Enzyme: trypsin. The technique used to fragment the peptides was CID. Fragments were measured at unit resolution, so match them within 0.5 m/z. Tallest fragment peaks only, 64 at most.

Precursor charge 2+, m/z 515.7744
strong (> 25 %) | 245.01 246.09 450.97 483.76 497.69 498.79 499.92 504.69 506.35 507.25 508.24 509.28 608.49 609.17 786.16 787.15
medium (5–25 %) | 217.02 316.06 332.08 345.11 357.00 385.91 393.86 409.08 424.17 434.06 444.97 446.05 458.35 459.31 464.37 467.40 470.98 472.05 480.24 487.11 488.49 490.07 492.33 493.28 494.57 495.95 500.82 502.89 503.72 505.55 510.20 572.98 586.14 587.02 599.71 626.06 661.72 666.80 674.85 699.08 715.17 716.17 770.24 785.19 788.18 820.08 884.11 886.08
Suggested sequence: DEAEQLVVK
Probability correct: 99%
Modifications: none
Chemical formula: C44H75N11O17
Precursor mass error: +0.0 ppm
Share of listed intensity explained: 32%
Cleavages seen: 6 of 8
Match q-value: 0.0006
Precursor neutral mass: 1029.534 Da
Stretches of unproven order: D1-E2, V8-K9
Ion assignments: 217.02 [a2]; 245.01 [b2]; 316.06 [b3]; 345.11 [y3]; 444.97 [b4]; 458.35 [y4 or y8++]; 506.35 [prec-H2O++]; 572.98 [b5]; 586.14 [y5]; 587.02 [y5 isotope]; 715.17 [y6]; 716.17 [y6 isotope]; 785.19 [b7]; 786.16 [y7]; 787.15 [y7 isotope]